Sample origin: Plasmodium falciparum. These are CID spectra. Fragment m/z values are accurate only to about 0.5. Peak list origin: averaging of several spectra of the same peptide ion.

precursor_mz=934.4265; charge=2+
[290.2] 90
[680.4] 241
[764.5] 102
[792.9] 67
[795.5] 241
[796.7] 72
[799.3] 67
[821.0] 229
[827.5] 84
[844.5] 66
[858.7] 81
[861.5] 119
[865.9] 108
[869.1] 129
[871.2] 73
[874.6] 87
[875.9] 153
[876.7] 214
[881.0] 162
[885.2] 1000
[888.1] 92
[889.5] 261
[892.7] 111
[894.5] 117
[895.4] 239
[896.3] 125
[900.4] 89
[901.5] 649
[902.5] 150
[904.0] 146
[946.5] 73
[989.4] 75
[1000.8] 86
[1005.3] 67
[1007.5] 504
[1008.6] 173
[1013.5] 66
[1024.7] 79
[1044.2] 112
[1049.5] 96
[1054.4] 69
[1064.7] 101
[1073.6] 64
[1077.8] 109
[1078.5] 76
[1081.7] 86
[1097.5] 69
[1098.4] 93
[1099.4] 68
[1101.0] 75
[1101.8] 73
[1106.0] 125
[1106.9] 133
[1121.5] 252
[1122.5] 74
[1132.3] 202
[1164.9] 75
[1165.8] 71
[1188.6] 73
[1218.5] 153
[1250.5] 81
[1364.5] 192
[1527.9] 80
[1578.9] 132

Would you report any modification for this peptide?
Negative.

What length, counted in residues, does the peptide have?
15 residues in total.

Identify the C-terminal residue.
The residue is arginine (R).

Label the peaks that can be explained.
y2+ +DR = 290.2, y5+ +FKD = 680.4, y6+ +D = 795.5, y8+ +PD = 1007.5, y9+ +N = 1121.5, y10+ +E = 1250.5, y11+ +N = 1364.5, y12++ +Y = 764.5, y13++ +L = 821.0, b7+ = 861.5, b9+ +PD = 1073.6, b10+ +D = 1188.6, b13+ +FKD = 1578.9, y8-H2O+ = 989.4, y14-H2O++ = 869.1, b7-NH3+ = 844.5, y8+ M+1 = 1008.6, y9+ M+1 = 1122.5

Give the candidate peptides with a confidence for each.
LNLYNENPDDFKDDR (99%)

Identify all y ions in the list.
y2, y5, y6, y8, y9, y10, y11, y12 and y13.